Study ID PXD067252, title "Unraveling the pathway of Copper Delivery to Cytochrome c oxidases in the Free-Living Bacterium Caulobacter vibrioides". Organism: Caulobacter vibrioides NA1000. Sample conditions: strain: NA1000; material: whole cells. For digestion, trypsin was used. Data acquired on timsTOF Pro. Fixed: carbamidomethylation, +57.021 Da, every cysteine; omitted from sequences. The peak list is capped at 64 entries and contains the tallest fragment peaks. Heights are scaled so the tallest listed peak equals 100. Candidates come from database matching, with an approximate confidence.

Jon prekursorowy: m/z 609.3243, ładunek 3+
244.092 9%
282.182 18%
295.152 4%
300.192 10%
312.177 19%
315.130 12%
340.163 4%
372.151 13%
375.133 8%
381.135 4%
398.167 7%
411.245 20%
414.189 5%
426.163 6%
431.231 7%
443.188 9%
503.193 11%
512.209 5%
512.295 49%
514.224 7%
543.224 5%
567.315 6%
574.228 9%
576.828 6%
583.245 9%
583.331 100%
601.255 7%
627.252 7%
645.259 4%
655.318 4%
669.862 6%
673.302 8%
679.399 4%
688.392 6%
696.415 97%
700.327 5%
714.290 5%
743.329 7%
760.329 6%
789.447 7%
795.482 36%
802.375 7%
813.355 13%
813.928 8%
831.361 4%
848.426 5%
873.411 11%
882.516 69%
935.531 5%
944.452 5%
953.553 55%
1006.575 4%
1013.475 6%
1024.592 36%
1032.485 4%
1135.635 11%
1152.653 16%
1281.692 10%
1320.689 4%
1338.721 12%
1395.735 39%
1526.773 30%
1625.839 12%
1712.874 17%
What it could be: {"ISVMGGEQAASVLATVHR": "near certain"}
Formula: C77H132N24O25S
Theoretical neutral mass: 1824.9516 Da
Precursor mass error: -0.3 ppm
Share of listed intensity explained: 78%
Bonds covered: 16 of 17
Protein match: Methylcrotonyl-CoA carboxylase carboxyl transferase subunit (CCNA_02252, A0A0H3CBL1)
Residues: 442-459
Species: Caulobacter vibrioides
Observed mass: 1824.951 Da
Matched peaks: internal GGE at 244.092 | b3-H2O at 282.182 | y2-NH3 at 295.152 | b3 at 300.192 | y2 at 312.177 | internal GEQ at 315.130 | internal GGEQ at 372.151 | internal MGGE at 375.133 | y3 at 411.245 | b4 at 431.231 | y4 at 512.295 | y11++ at 576.828 | y5 at 583.331 | y13++ at 669.862 | y6 at 696.415 | y7 at 795.482 | b8 at 802.375 | y17-NH3++ at 848.426 | b9 at 873.411 | y8 at 882.516 | b10 at 944.452 | y9 at 953.553 | y10-H2O at 1006.575 | b11-H2O at 1013.475 | y10 at 1024.592 | y11 at 1152.653 | y12 at 1281.692 | y13 at 1338.721 | y14 at 1395.735 | y15 at 1526.773 | y16 at 1625.839 | y17 at 1712.874